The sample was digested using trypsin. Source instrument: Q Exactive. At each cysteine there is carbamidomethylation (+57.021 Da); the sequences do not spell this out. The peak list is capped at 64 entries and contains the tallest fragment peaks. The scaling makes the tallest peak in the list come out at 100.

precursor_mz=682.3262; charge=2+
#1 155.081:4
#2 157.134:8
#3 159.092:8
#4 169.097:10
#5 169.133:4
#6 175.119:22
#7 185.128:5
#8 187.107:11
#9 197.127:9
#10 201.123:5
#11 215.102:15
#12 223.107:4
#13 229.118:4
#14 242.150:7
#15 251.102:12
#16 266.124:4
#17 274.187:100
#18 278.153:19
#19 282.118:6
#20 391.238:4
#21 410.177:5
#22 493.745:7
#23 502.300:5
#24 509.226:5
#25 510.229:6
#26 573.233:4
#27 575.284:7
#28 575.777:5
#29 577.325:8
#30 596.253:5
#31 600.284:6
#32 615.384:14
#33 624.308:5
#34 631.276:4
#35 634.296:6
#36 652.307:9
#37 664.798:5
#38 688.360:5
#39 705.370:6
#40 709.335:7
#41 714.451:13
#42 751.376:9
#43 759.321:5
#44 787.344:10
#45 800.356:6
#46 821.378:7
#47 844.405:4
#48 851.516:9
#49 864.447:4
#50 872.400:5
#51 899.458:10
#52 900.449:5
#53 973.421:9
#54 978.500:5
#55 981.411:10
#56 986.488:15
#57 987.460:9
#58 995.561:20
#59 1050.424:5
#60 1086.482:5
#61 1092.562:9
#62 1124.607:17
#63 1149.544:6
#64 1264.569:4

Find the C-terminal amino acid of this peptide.
Lysine, K.

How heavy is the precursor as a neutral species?
1362.638 Da. Working: subtract the proton mass 1.00728 from the m/z, then multiply by 2.

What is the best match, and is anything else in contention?
1) VDYSGHQWLMK (confidence 0.99)

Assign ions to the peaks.
imm(W) (159.092) | a2 (187.107) | b2 (215.102) | y2 (278.153) | internal SGH (282.118) | y3 (391.238) | internal SGHQ (410.177) | y8++ (493.745) | internal GHQW (509.226) | y9++ (575.284) | y4 (577.325) | y5-NH3 (688.360) | y5 (705.370) | b7 (787.344) | y7 (899.458) | b8 (973.421) | y8 (986.488) | b9 (1086.482) | y9 (1149.544) | y10 (1264.569)

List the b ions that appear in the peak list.
b2, b7, b8 and b9.

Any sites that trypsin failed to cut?
None.

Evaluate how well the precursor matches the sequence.
Theoretical m/z = 682.3268, thus error = -0.9 ppm.